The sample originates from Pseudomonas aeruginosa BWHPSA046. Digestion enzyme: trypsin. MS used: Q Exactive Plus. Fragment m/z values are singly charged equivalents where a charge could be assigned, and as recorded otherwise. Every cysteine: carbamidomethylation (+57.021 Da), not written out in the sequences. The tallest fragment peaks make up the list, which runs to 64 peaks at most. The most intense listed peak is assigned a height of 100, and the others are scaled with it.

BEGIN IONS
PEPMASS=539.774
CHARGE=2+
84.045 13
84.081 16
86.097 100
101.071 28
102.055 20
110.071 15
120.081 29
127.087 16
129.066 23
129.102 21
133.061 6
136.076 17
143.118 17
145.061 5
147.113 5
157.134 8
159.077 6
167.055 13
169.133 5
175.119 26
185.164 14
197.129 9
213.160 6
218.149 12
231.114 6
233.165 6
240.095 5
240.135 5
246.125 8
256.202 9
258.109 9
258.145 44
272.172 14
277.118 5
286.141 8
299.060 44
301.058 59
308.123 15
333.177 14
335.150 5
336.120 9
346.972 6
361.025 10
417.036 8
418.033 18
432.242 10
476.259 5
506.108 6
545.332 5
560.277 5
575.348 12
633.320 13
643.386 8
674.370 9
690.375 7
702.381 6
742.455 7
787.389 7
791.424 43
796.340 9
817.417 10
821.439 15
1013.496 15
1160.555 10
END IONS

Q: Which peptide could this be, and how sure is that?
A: GAEFELVDAK
Est. probability: 0.99
Could also be: n/a

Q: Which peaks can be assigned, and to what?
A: 84.045: imm. E-H2O; 84.081: imm. K-NH3; 86.097: imm. L/I; 101.071: a2; 102.055: imm. E; 120.081: imm. F; 129.066: b2; 129.102: y1-H2O; 147.113: y1; 218.149: y2; 240.095: b3-H2O; 258.109: b3; 286.141: internal-VDA; 333.177: y3; 432.242: y4; 545.332: y5; 674.370: y6; 821.439: y7

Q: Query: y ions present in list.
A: y1, y2, y3, y4, y5, y6 and y7.

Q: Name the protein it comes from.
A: Ribonucleoside-diphosphate reductase (ALP65_04499, A0A3M5DRQ5), residues 281 to 290 (other genes whose proteins hold it: 4).